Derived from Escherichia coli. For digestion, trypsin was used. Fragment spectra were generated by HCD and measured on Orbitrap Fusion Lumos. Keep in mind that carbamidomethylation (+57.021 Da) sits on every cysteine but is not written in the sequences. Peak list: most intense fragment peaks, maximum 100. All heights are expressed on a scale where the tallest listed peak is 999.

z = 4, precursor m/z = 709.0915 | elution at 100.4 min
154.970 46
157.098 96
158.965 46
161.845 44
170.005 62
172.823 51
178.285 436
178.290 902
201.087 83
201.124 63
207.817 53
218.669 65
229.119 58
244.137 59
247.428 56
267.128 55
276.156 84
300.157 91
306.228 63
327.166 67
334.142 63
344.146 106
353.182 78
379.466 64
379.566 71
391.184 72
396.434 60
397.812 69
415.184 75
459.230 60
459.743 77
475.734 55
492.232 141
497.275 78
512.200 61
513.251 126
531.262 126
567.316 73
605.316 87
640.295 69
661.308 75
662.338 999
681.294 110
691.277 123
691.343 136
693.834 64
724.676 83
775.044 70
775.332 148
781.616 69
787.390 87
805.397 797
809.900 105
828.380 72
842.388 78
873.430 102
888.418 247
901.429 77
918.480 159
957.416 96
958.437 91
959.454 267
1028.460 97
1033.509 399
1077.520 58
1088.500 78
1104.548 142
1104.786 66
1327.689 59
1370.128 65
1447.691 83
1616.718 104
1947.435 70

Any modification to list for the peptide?
Yes; methylation on E20.

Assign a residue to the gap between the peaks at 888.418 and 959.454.
gap=71.036; residue=alanine (A); residue mass=71.037

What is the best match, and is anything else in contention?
{"GVCTLEDLAEQGIDDLADIE[+14.0157]GLTDEK": "90%"}

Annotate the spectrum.
276.156 -> y2; 391.184 -> y3; 492.232 -> y4; 605.316 -> y5; 662.338 -> y6; 805.397 -> y7; 918.480 -> y8; 459.743 -> y8++; 1033.509 -> y9; 1104.548 -> y10; 1447.691 -> y13; 873.430 -> y16++; 157.098 -> b2; 531.262 -> b5; 775.332 -> b7; 888.418 -> b8; 959.454 -> b9; 1088.500 -> b10; 1616.718 -> b15; 787.390 -> y7-H2O; 513.251 -> b5-H2O; 201.087 -> AE internal; 201.124 -> DL-CO internal; 229.119 -> DL internal; 300.157 -> DLA internal; 344.146 -> IDD internal; 415.184 -> DDLA internal

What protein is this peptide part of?
Transcription termination/antitermination protein NusA (nusA, P0AFF8), residues 452 to 477.

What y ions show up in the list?
y2, y3, y4, y5, y6, y7, y8, y9, y10, y13 and y16.

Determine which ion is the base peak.
m/z 662.338 is y6: the last 6 residues (GLTDEK), charge 1+.